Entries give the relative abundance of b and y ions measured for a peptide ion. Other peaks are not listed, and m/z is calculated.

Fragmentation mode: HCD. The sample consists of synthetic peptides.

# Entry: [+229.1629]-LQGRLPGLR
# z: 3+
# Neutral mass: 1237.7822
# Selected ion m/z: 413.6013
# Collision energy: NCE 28
m/z | RA % | label
175.12 | 56 | y_1
221.64 | 32 | y_4^2+
278.18 | 3 | y_5^2+
288.20 | 2 | y_2
342.72 | 66 | b_4^2+
343.25 | 18 | b_1
345.22 | 14 | y_3
356.23 | 3 | y_6^2+
384.75 | 5 | y_7^2+
399.26 | 15 | b_5^2+
442.28 | 100 | y_4
447.79 | 2 | b_6^2+
448.77 | 13 | y_8^2+
471.31 | 22 | b_2
476.30 | 67 | b_7^2+
528.33 | 10 | b_3
532.84 | 40 | b_8^2+
555.36 | 27 | y_5
951.59 | 3 | b_7

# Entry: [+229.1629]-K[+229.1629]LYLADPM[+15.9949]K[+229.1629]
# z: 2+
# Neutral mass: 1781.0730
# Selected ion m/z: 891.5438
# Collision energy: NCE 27
m/z | RA % | label
376.28 | 6 | y_1
581.87 | 6 | b_6^2+
587.43 | 9 | b_1
620.36 | 100 | y_3
700.51 | 5 | b_2
735.39 | 3 | y_4
806.43 | 3 | y_5
863.58 | 4 | b_3
919.51 | 2 | y_6
976.66 | 4 | b_4
1047.70 | 4 | b_5
1082.58 | 2 | y_7
1162.72 | 79 | b_6
1195.66 | 2 | y_8

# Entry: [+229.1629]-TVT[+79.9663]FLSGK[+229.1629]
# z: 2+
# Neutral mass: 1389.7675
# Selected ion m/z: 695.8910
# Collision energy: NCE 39
m/z | RA % | label
331.22 | 100 | b_1
376.28 | 89 | y_1
430.29 | 48 | b_2
433.30 | 44 | y_2
520.33 | 84 | y_3
611.30 | 4 | b_3
633.41 | 61 | y_4
780.48 | 60 | y_5

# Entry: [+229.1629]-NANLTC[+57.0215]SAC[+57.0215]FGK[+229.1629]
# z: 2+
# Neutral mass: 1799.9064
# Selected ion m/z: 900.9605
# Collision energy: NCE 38
m/z | RA % | label
344.21 | 96 | b_1
376.28 | 40 | y_1
415.25 | 56 | b_2
433.30 | 64 | y_2
529.29 | 100 | b_3
580.37 | 39 | y_3
642.38 | 41 | b_4
740.40 | 34 | y_4
743.42 | 24 | b_5
811.43 | 19 | y_5
898.47 | 25 | y_6
903.46 | 13 | b_6
990.49 | 13 | b_7
1058.50 | 23 | y_7
1061.52 | 12 | b_8
1159.54 | 27 | y_8
1221.56 | 10 | b_9
1272.63 | 10 | y_9
1368.62 | 5 | b_10
1386.67 | 9 | y_10
1425.65 | 3 | b_11
1457.71 | 6 | y_11

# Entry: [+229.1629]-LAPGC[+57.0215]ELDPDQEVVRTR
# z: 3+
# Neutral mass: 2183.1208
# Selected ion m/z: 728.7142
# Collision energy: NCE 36
m/z | RA % | label
175.12 | 11 | y_1
276.17 | 4 | y_2
315.71 | 5 | y_5^2+
343.25 | 23 | b_1
380.23 | 2 | y_6^2+
414.29 | 38 | b_2
432.27 | 2 | y_3
444.26 | 42 | y_7^2+
501.77 | 2 | y_8^2+
531.34 | 2 | y_4
550.30 | 100 | y_9^2+
568.37 | 8 | b_4
607.81 | 1 | y_10^2+
630.40 | 3 | y_5
664.35 | 2 | y_11^2+
728.40 | 5 | b_5
759.45 | 2 | y_6
857.44 | 13 | b_6
885.93 | 2 | y_15^2+
887.51 | 4 | y_7
921.44 | 1 | y_16^2+
970.52 | 4 | b_7
1002.53 | 1 | y_8
1085.55 | 33 | b_8
1099.59 | 12 | y_9
1297.63 | 3 | b_10

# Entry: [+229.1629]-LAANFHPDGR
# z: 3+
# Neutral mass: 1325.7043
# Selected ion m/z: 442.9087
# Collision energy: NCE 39
m/z | RA % | label
175.12 | 11 | y_1
222.61 | 5 | y_4^2+
232.14 | 100 | y_2
291.14 | 5 | y_5^2+
343.25 | 16 | b_1
347.17 | 9 | y_3
414.29 | 23 | b_2
444.22 | 62 | y_4
485.33 | 33 | b_3
581.28 | 7 | y_5
599.37 | 71 | b_4
746.44 | 14 | b_5

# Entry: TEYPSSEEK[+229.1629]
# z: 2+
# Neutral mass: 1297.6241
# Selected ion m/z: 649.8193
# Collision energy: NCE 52
m/z | RA % | label
231.10 | 100 | b_2
376.28 | 90 | y_1
505.32 | 59 | y_2
634.36 | 19 | y_3
721.39 | 27 | y_4
808.42 | 33 | y_5
905.48 | 8 | y_6

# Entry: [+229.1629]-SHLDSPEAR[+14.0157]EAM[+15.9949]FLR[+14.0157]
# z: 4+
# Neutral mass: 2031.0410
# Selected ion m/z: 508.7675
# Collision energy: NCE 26
m/z | RA % | label
189.13 | 4 | y_1
227.63 | 22 | b_2^2+
284.18 | 19 | b_3^2+
317.20 | 3 | b_1
341.69 | 100 | b_4^2+
385.21 | 42 | b_5^2+
421.89 | 32 | y_10^3+
433.73 | 4 | b_6^2+
449.29 | 3 | y_3
450.90 | 8 | y_11^3+
454.26 | 97 | b_2
455.90 | 1 | b_10^3+
483.76 | 2 | y_7^2+
498.25 | 17 | b_7^2+
519.28 | 33 | y_8^2+
526.94 | 5 | y_13^3+
528.59 | 2 | b_12^3+
533.77 | 1 | b_8^2+
567.35 | 3 | b_3
583.80 | 10 | y_9^2+
632.33 | 64 | y_10^2+
675.85 | 66 | y_11^2+
682.37 | 7 | b_4
733.36 | 73 | y_12^2+
769.40 | 8 | b_5
789.90 | 8 | y_13^2+
796.40 | 1 | y_6

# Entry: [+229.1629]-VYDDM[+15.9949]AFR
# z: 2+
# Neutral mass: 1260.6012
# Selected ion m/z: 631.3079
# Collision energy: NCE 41
m/z | RA % | label
175.12 | 61 | y_1
322.19 | 13 | y_2
329.24 | 45 | b_1
393.22 | 18 | y_3
492.30 | 15 | b_2
540.26 | 6 | y_4
607.33 | 46 | b_3
655.29 | 1 | y_5
722.36 | 100 | b_4
869.39 | 34 | b_5
940.43 | 3 | b_6

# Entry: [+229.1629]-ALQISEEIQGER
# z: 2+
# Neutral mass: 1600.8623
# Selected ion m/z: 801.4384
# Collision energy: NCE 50
m/z | RA % | label
175.12 | 44 | y_1
301.21 | 100 | b_1
304.16 | 4 | y_2
361.18 | 7 | y_3
414.29 | 56 | b_2
489.24 | 4 | y_4
542.35 | 70 | b_3
602.33 | 8 | y_5
655.43 | 13 | b_4
731.37 | 3 | y_6
742.47 | 11 | b_5
871.51 | 6 | b_6
947.44 | 2 | y_8
1000.55 | 2 | b_7

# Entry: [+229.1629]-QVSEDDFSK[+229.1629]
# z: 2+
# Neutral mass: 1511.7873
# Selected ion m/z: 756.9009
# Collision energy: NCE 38
m/z | RA % | label
358.23 | 100 | b_1
376.28 | 29 | y_1
457.30 | 36 | b_2
463.31 | 26 | y_2
544.33 | 13 | b_3
610.38 | 54 | y_3
673.37 | 10 | b_4
725.40 | 30 | y_4
788.40 | 28 | b_5
840.43 | 12 | y_5
903.43 | 39 | b_6
969.47 | 7 | y_6
1050.49 | 7 | b_7
1056.50 | 22 | y_7
1137.53 | 6 | b_8
1155.57 | 19 | y_8

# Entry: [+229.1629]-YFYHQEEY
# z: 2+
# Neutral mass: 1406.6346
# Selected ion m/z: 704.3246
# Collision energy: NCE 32
m/z | RA % | label
182.08 | 7 | y_1
393.23 | 11 | b_1
420.72 | 26 | b_4^2+
484.75 | 47 | b_5^2+
540.30 | 31 | b_2
549.27 | 42 | b_6^2+
568.22 | 2 | y_4
613.79 | 25 | b_7^2+
703.37 | 100 | b_3
705.28 | 5 | y_5
840.42 | 55 | b_4
968.48 | 6 | b_5
1097.53 | 2 | b_6